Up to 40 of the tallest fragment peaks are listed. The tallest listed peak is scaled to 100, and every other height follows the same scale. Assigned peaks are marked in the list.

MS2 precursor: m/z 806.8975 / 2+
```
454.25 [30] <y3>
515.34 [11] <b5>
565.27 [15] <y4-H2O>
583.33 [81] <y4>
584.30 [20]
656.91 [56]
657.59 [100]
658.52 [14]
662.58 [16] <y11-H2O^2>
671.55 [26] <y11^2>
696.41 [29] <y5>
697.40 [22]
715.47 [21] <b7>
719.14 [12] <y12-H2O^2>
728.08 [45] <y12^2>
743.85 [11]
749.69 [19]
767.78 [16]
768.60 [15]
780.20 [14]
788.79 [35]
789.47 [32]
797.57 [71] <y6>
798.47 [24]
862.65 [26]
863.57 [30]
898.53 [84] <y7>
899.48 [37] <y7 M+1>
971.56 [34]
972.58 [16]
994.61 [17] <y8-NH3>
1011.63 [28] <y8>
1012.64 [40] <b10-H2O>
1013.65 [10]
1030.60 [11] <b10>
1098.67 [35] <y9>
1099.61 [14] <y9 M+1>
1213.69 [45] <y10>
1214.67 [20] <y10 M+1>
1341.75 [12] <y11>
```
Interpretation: ASLQDSLTTIEC(+57.02)FK
Probability correct: 99%
Other contenders: -
PTMs: carbamidomethylation on C12
Calculated monoisotopic mass: 1611.7814 Da
Explained intensity: 59%
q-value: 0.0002
From protein: Uncharacterized protein (CHLRE_12g554100v5, A0A2K3D5Y3)
Protein positions: 111-124

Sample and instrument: Species: Chlamydomonas reinhardtii. Recorded for this sample: run type: fraction series; strain: UTEX 2337 (cell wall-less); material: whole cells; extract: nuclear extract (CelLytic PN kit); method: size exclusion fractionation (BioSep-SEC-s4000), Orbitrap Fusion; fraction: 27. Protein digestion was performed with trypsin. Fragment masses are of low resolution, good to about 0.5 m/z.